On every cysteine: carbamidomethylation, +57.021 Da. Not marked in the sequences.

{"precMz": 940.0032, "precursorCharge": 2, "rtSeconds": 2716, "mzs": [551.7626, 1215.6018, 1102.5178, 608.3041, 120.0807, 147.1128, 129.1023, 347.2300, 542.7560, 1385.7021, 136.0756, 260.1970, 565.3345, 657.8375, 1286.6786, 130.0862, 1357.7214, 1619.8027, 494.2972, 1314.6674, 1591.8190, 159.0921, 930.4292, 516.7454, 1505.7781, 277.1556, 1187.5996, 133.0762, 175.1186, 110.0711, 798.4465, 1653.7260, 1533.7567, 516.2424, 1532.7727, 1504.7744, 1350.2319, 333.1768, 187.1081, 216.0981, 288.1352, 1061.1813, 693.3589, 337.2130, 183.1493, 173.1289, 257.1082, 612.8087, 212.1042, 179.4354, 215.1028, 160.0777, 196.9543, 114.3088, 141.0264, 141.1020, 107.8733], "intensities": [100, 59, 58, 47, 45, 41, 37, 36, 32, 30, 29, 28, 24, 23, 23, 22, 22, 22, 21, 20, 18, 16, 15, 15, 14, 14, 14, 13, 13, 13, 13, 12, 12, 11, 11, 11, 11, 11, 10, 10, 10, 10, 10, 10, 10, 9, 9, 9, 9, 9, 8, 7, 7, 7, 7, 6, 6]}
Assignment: [+26.0157]-QETRPYETAIVAFSLK (65%) or something else (35%)
Observed mass: 1877.992 Da
Labelled peaks:
120.0807  immonium F
129.1023  y1-H2O
130.0862  y1-NH3
136.0756  immonium Y
147.1128  y1
260.1970  y2
347.2300  y3
494.2972  y4
516.2424  b8++
542.7560  b9-H2O++
551.7626  b9++
565.3345  y5
608.3041  b10++
657.8375  b11++
693.3589  b12++
798.4465  y14++
930.4292  b7
1102.5178  b9
1187.5996  a10
1215.6018  b10
1286.6786  a11
1314.6674  b11
1385.7021  b12
1504.7744  a13
1505.7781  a13 iso1
1532.7727  b13
1591.8190  a14
1619.8027  b14

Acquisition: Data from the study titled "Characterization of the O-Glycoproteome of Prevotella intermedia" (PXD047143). The sample is from Prevotella intermedia ATCC 25611 = DSM 20706. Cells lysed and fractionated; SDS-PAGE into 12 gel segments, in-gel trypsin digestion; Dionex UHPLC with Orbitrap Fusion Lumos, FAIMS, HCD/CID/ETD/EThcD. The sample: strain: ATCC 25611. Digestion was done with trypsin. Acquisition instrument: Orbitrap Fusion Lumos.